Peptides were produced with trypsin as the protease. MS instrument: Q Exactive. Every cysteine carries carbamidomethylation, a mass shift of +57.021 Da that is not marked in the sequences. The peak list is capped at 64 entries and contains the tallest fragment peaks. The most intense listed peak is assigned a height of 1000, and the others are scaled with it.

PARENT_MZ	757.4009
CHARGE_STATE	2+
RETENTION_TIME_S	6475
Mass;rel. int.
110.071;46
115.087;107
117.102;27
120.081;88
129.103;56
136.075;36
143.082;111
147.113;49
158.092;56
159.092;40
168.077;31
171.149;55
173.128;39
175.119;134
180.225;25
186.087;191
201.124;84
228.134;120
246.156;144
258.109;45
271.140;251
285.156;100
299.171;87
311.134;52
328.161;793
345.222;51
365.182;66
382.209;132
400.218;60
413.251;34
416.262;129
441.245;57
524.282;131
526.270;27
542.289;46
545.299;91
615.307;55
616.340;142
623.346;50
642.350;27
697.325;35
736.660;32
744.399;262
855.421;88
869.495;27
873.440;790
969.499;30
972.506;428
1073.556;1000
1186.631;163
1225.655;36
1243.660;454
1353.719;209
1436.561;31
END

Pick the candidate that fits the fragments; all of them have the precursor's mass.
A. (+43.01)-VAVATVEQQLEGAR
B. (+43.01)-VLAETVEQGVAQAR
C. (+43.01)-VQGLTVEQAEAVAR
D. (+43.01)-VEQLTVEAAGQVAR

C - (+43.01)-VQGLTVEQAEAVAR.

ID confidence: 85%
Fragment assignments:
  115.087 a1
  143.082 b1
  158.092 y1-17
  173.128 internal TV-28
  175.119 y1
  186.087 internal QG
  201.124 internal TV
  246.156 y2
  258.109 internal EQ
  271.140 b2
  299.171 internal QGL
  311.134 b3-17
  328.161 b3
  345.222 y3
  400.218 internal QGLT
  413.251 a4
  416.262 y4
  441.245 b4
  524.282 b5-18
  542.289 b5
  545.299 y5
  616.340 y6
  623.346 b6-18
  744.399 y7
  855.421 y8-18
  873.440 y8
  969.499 b9
  972.506 y9
  1073.556 y10
  1186.631 y11
  1225.655 y12-18
  1243.660 y12
  1353.719 y13-18